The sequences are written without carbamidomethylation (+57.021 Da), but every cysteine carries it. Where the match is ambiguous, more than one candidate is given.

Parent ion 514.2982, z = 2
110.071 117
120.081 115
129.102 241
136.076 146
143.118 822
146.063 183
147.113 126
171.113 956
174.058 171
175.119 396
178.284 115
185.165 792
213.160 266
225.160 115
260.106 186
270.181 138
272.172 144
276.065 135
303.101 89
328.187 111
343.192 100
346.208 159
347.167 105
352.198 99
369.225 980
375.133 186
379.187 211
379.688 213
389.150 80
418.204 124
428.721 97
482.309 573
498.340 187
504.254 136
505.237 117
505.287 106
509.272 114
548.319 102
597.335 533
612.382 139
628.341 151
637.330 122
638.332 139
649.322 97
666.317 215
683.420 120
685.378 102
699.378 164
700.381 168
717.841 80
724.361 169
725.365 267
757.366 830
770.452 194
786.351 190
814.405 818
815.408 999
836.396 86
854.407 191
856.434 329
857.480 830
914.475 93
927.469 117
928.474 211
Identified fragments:
- 143.118: a2
- 171.113: b2
- 175.119: y1
- 498.340: y4
- 612.382: y5
- 683.420: y6
- 770.452: y7
- 857.480: y8
Assignment: AVSSANPLLR (very high)
Mods: none
Mass error: -0.3 ppm
Bond coverage: 6 of 9
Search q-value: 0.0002
Protein: Partitioning defective 6 homolog gamma (PARD6G, Q9BYG4)
Organism: Homo sapiens

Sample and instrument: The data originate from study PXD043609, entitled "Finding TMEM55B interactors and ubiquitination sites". The sample under study is from Homo sapiens. Proteins were cut into peptides with trypsin. Instrument used: Orbitrap Fusion Lumos. Fragmentation used: HCD.